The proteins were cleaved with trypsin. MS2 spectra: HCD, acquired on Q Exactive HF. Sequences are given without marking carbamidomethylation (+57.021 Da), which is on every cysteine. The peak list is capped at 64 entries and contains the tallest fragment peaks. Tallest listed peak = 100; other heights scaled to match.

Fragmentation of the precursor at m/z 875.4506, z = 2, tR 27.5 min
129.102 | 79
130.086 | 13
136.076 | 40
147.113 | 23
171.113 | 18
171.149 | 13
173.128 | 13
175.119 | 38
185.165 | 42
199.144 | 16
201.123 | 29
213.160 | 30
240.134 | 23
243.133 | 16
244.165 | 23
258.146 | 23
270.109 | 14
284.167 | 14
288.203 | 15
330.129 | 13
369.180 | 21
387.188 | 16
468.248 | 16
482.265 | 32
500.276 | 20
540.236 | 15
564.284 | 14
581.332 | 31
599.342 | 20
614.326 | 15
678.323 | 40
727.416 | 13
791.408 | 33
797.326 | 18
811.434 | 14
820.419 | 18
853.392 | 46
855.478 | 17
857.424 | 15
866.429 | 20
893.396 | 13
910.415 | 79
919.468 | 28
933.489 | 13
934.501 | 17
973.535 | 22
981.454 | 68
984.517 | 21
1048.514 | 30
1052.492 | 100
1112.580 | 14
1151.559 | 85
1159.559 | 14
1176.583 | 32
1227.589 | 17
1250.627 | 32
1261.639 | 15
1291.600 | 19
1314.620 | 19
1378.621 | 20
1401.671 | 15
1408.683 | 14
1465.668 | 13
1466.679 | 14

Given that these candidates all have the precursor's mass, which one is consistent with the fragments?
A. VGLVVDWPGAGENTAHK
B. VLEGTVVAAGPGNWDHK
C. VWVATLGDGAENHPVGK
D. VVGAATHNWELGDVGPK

B; VLEGTVVAAGPGNWDHK. Looking at matched b and y ions, we get 2 for A, 11 for B, 2 for C and 3 for D.

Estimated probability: 0.99
Fragment assignments: 1052.492 is y10, 1151.559 is y11, 910.415 is y8, 129.102 is y1-18, 981.454 is y9, 853.392 is y7, 185.165 is a2, 482.265 is b5-18, 1250.627 is y12, 581.332 is b6-18, 213.160 is b2, 201.123 is internal-TV, 258.146 is internal-GTV, 240.134 is internal-GTV-18, 147.113 is y1, 500.276 is b5, 599.342 is b6, 243.133 is internal-LE, 199.144 is internal-VV, 387.188 is internal-EGTV, 1408.683 is y14, 173.128 is internal-TV-28, 171.149 is internal-VV-28, 130.086 is y1-17, 893.396 is y8-17
Probable second peptide in the scan: LGLSSDQEQLNEM[Oxidation]IR (2+, m/z 874.93): 171.113 is b2, 175.119 is y1, 288.203 is y2, 564.284 is y4, 678.323 is y5, 791.408 is y6, 919.468 is y7, 1048.514 is y8, 1291.600 is y10, 1314.620 is b12, 1378.621 is y11, 1465.668 is y12